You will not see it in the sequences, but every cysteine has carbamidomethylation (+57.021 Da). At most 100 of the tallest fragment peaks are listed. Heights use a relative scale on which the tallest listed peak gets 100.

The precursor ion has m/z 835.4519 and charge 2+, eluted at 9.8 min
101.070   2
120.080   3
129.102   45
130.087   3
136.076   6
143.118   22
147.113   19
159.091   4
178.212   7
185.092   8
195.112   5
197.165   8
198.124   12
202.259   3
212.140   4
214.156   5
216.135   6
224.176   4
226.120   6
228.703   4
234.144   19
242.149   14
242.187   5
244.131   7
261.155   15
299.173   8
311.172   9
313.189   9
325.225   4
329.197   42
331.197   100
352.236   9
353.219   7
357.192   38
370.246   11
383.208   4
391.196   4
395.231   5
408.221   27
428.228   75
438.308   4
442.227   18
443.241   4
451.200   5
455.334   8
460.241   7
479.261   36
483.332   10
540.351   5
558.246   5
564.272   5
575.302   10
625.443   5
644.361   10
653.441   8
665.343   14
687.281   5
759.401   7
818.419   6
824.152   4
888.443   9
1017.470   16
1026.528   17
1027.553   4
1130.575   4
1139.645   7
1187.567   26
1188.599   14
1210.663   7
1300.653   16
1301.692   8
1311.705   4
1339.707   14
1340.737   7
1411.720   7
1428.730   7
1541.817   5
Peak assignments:
- immonium Q, 101.070
- y1-H2O, 129.102
- y1-NH3, 130.087
- y1, 147.113
- internal PS, 185.092
- internal LQ-CO, 214.156
- y2-H2O, 216.135
- b2-H2O, 224.176
- y2, 234.144
- internal LQ, 242.149
- b2, 242.187
- internal QLG, 299.173
- y3-H2O, 313.189
- y3, 331.197
- b3-H2O, 352.236
- b3-NH3, 353.219
- b3, 370.246
- y4-H2O, 442.227
- a4, 455.334
- y4, 460.241
- b4, 483.332
- b5, 540.351
- a6, 625.443
- y6, 644.361
- b6, 653.441
- y7, 759.401
- y8, 888.443
- y9, 1017.470
- b9, 1026.528
- y10, 1130.575
- b10, 1139.645
- y11, 1187.567
- b11, 1210.663
- y12, 1300.653
- b12, 1339.707
- y13-NH3, 1411.720
- y13, 1428.730
- y14, 1541.817
Best candidate: KLQLGIEEDLAEPSK (99%)
Modifications: none; Elemental formula: C73H124N18O26; Mass error: -2.5 ppm; Explained intensity: 52%; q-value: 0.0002; Observed mass: 1668.889 Da

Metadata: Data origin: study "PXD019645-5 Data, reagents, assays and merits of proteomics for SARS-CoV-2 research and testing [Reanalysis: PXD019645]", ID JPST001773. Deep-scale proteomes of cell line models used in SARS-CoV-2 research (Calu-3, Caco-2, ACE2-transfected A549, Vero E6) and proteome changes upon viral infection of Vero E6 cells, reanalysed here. The digest was prepared with trypsin. Source instrument: Orbitrap Fusion Lumos.